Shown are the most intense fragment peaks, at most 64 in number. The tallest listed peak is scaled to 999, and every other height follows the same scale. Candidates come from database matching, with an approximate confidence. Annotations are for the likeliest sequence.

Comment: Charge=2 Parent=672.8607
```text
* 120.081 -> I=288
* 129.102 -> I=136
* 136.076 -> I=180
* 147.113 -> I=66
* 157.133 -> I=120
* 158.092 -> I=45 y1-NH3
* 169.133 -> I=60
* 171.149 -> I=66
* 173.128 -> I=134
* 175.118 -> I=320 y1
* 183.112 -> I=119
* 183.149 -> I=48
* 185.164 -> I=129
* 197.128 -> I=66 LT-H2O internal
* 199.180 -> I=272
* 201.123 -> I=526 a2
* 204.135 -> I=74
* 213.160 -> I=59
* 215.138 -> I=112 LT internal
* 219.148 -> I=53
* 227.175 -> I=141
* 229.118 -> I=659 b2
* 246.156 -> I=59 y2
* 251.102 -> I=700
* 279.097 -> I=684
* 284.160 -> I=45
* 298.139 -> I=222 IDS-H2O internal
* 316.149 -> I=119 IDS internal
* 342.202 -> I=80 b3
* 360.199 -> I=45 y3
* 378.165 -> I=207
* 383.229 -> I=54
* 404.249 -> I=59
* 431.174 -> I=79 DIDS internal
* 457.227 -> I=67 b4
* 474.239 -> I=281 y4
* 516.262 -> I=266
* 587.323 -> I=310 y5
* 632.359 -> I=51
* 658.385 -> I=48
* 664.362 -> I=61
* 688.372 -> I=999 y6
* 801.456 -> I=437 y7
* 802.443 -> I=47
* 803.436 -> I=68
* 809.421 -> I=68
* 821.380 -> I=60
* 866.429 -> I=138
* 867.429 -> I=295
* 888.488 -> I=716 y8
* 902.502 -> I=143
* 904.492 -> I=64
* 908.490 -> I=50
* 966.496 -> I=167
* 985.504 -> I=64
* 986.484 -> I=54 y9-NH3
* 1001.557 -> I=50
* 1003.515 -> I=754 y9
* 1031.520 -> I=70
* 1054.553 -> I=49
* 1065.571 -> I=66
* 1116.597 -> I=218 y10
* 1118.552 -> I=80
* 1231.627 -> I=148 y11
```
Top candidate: LDIDSLTINNAR (very high)
Chemical formula: C56H97N17O21
Calculated mass: 1343.7045 Da
Error: +1.7 ppm
Explained intensity: 53%
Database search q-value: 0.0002
Precursor neutral mass: 1343.707 Da
Residues whose order the peaks leave open: none

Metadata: Cleaved with trypsin. Tandem mass spectra were obtained on Q Exactive HF.